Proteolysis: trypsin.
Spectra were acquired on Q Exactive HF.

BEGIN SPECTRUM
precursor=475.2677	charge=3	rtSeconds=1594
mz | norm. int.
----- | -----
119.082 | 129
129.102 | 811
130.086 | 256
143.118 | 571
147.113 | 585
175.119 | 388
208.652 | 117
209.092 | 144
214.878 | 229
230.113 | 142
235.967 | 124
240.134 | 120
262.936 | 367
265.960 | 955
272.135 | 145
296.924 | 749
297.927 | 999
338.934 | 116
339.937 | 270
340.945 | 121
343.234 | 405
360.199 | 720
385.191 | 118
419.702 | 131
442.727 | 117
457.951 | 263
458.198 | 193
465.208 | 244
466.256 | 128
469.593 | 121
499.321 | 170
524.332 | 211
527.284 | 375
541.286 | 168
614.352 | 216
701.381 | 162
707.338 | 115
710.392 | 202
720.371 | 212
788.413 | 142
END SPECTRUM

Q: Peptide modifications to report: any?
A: Yes: deamidation on N9.

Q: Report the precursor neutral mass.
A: Multiplying (m/z − 1.00728) by 3 gives a neutral mass of 1422.781 Da.

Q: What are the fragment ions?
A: 147.113 [y1 +K] | 343.234 [y3 +PV] | 499.321 [y5 +GV] | 614.352 [y6 +N[Deamidated]] | 701.381 [y7 +S] | 788.413 [y8 +S] | 527.284 [y11(2+) +PPA] | 541.286 [b11(2+)] | 129.102 [y1-H2O] | 130.086 [y1-NH3] | 469.593 [precursor-NH3(3+)]

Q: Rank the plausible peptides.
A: {"NKKPPASSN[Deamidated]GVPVK": 0.99}

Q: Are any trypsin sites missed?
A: Cleavage was missed after K2, for a total of 1.

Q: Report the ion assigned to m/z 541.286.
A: The peak at m/z 541.286 comes from b11(2+), that is, the first 11 residues (NKKPPASSNGV), charge 2+.